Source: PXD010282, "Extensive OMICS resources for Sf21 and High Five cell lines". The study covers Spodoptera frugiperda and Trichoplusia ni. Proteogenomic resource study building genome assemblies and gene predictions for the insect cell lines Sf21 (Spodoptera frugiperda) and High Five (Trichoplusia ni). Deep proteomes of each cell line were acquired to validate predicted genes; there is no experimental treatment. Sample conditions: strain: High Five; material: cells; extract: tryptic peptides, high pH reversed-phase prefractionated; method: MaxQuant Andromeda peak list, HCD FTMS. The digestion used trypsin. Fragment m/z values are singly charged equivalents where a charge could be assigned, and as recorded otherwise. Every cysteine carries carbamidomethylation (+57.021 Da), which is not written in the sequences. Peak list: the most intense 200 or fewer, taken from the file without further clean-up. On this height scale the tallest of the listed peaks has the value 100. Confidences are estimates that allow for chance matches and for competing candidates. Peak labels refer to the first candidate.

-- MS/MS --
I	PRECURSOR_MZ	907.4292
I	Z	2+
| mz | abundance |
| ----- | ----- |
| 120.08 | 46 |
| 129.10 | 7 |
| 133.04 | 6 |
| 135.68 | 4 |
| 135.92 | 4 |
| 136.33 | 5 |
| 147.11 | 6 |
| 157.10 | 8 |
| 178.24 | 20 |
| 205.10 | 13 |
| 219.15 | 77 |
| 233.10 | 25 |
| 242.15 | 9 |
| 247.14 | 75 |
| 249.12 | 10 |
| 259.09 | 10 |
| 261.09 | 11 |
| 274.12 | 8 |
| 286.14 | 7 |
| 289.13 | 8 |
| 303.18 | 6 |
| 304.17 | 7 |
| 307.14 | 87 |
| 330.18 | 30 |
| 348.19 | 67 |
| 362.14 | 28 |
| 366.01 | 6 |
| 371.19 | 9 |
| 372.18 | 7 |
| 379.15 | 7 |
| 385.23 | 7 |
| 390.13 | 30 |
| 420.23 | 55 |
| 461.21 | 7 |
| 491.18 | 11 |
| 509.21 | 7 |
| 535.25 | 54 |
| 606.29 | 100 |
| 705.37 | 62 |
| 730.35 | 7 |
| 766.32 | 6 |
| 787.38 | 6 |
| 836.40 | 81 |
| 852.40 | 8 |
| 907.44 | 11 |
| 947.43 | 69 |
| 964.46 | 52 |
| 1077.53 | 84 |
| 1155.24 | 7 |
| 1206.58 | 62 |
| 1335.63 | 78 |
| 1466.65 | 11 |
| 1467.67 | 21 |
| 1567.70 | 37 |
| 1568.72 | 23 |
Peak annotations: 147.11: y1 | 307.14: y2 | 420.23: y3 | 535.25: y4 | 606.29: y5 | 705.37: y6 | 836.40: y7 | 964.46: y8 | 1077.53: y9 | 1206.58: y10 | 1335.63: y11 | 1567.70: y13 | 247.14: b2 | 348.19: b3 | 129.10: y1-H2O | 289.13: y2-H2O | 947.43: y8-NH3 | 330.18: b3-H2O | 219.15: a2 | 907.44: p(2+) | 205.10: internal TM-CO | 233.10: internal TM | 242.15: internal LQ | 249.12: internal FT | 259.09: internal EE | 261.09: internal ME | 274.12: internal LC | 286.14: internal VAD | 371.19: internal ELQ | 372.18: internal EEL | 390.13: internal MEE | 491.18: internal TMEE | 120.08: imm(F) | 133.04: imm(C(cam)) | 1568.72: y13 isotope
Potential peptides: {"VFTMEELQMVADLCK": "99%"}
Mods: only the fixed ones
Chemical formula: C78H128N18O25S3
Calculated monoisotopic mass: 1812.8460 Da
Mass error: -1.2 ppm
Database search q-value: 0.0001
Organism: Trichoplusia ni
Neutral mass: 1812.844 Da
Residues the ladder does not order: V1-F2